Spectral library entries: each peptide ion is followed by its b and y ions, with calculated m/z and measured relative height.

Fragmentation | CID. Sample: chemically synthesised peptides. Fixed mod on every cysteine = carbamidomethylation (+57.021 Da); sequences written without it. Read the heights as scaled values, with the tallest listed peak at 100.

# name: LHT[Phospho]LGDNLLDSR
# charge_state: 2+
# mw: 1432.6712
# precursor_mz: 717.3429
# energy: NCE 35
| Peak m/z | norm. int. | Ion |
| :-: | :-: | :-: |
| 251.1503 | 48 | b2 |
| 262.1510 | 52 | y2 |
| 377.1779 | 12 | y3 |
| 432.1643 | 11 | b3 |
| 490.2620 | 9 | y4 |
| 529.2575 | 3 | b9²⁺ |
| 545.2484 | 8 | b4 |
| 586.7710 | 1 | b10²⁺ |
| 602.2698 | 6 | b5 |
| 603.3461 | 11 | y5 |
| 660.8008 | 32 | y11²⁺ |
| 831.3397 | 4 | b7 |
| 832.4159 | 14 | y7 |
| 889.4374 | 100 | y8 |
| 944.4237 | 5 | b8 |
| 1002.5214 | 44 | y9 |
| 1057.5078 | 9 | b9 |
| 1172.5348 | 37 | b10 |
| 1183.5354 | 34 | y10 |
| 1259.5668 | 1 | b11 |

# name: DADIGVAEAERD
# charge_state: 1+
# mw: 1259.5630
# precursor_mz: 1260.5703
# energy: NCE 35
| Peak m/z | norm. int. | Ion |
| :-: | :-: | :-: |
| 490.2256 | 5 | y4 |
| 771.3519 | 1 | b8 |
| 846.3952 | 4 | y8 |
| 959.4792 | 100 | y9 |
| 1074.5062 | 7 | y10 |
| 1127.5327 | 13 | b11 |
| 1145.5433 | 69 | y11 |

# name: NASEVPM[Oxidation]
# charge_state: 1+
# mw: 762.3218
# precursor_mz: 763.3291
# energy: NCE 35
| Peak m/z | norm. int. | Ion |
| :-: | :-: | :-: |
| 263.1060 | 100 | y2 |
| 362.1744 | 10 | y3 |
| 402.1619 | 4 | b4 |
| 491.2170 | 2 | y4 |
| 501.2303 | 42 | b5 |
| 578.2490 | 3 | y5 |
| 598.2831 | 4 | b6 |

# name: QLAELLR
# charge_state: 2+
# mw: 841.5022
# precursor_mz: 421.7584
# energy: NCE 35
| Peak m/z | norm. int. | Ion |
| :-: | :-: | :-: |
| 175.1190 | 28 | y1 |
| 242.1499 | 11 | b2 |
| 288.2030 | 59 | y2 |
| 301.1870 | 25 | y5²⁺ |
| 313.1870 | 3 | b3 |
| 401.2871 | 100 | y3 |
| 530.3297 | 32 | y4 |
| 601.3668 | 41 | y5 |
| 668.3978 | 1 | b6 |
| 714.4509 | 1 | y6 |

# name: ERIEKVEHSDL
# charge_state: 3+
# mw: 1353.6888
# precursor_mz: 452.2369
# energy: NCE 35
| Peak m/z | norm. int. | Ion |
| :-: | :-: | :-: |
| 132.1019 | 3 | y1 |
| 247.1288 | 8 | y2 |
| 334.1609 | 5 | y3 |
| 350.1690 | 10 | y6²⁺ |
| 378.2242 | 10 | b6²⁺ |
| 399.2350 | 15 | b3 |
| 414.2165 | 38 | y7²⁺ |
| 442.7455 | 43 | b7²⁺ |
| 471.2198 | 5 | y4 |
| 511.2749 | 68 | b8²⁺ |
| 528.2776 | 15 | b4 |
| 535.2798 | 5 | y9²⁺ |
| 554.7909 | 20 | b9²⁺ |
| 600.2624 | 12 | y5 |
| 612.3044 | 90 | b10²⁺ |
| 613.3304 | 100 | y10²⁺ |
| 656.3726 | 12 | b5 |
| 699.3308 | 10 | y6 |